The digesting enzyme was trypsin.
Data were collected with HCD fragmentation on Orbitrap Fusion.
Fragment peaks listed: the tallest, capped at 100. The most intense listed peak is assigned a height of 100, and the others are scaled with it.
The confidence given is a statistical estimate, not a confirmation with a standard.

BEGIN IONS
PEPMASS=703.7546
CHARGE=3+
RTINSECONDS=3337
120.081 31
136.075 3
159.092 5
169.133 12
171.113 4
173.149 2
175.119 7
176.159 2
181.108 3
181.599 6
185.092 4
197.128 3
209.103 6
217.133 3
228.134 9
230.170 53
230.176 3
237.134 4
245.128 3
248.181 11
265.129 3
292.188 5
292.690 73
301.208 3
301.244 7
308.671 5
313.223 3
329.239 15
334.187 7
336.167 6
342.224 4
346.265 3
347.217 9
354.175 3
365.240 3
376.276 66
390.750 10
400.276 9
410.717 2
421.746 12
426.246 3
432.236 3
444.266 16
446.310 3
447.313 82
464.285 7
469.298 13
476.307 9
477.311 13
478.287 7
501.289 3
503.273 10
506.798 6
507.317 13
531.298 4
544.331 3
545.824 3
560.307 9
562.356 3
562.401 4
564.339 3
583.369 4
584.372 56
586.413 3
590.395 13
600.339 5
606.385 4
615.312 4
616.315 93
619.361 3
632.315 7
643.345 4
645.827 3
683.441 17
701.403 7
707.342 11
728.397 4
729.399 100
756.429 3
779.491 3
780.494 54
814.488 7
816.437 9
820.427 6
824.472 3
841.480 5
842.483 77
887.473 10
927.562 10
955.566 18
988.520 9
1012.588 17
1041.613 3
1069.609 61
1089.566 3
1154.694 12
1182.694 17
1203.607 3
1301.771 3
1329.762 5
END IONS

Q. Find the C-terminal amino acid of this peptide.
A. Lysine, symbol K.

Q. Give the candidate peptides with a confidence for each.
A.
- [TMT6plex]-VDGDIILGGLFPVHAK[TMT6plex] - very strong

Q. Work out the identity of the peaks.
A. immonium F = 120.081 | int PV-28 = 169.133 | int LG = 171.113 | int HA-28 = 181.108 | int PV = 197.128 | int HA = 209.103 | int FP-28 = 217.133 | int LGG = 228.134 | tag ion = 230.170 | int VH = 237.134 | int FP = 245.128 | y3^2+ = 292.690 | a1 = 301.244 | b1 = 329.239 | int PVH = 334.187 | y4^2+ = 342.224 | y1 = 376.276 | y5^2+ = 390.750 | b2 = 444.266 | y2 = 447.313 | y6^2+ = 464.285 | b3 = 501.289 | y3 = 584.372 | b4 = 616.315 | y4 = 683.441 | a5 = 701.403 | b5 = 729.399 | y5 = 780.494 | a6 = 814.488 | b6-18 = 824.472 | b6 = 842.483 | y6 = 927.562 | b7 = 955.566 | b8 = 1012.588 | a9 = 1041.613 | b9 = 1069.609 | y9 = 1154.694 | b10 = 1182.694 | a11 = 1301.771 | b11 = 1329.762
Likely also present: [TMT6plex]-AVC[Carbamidomethyl]M[Oxidation]LSNTTAIAEAWAR, 3+, precursor 704.03. Ions: y1 = 175.119 | b2 = 400.276 | y3 = 432.236 | y4 = 503.273 | b3 = 560.307 | y5 = 632.315 | b4 = 707.342 | y7 = 816.437 | b5 = 820.427 | y8 = 887.473 | y9 = 988.520 | y10 = 1089.566 | y11 = 1203.607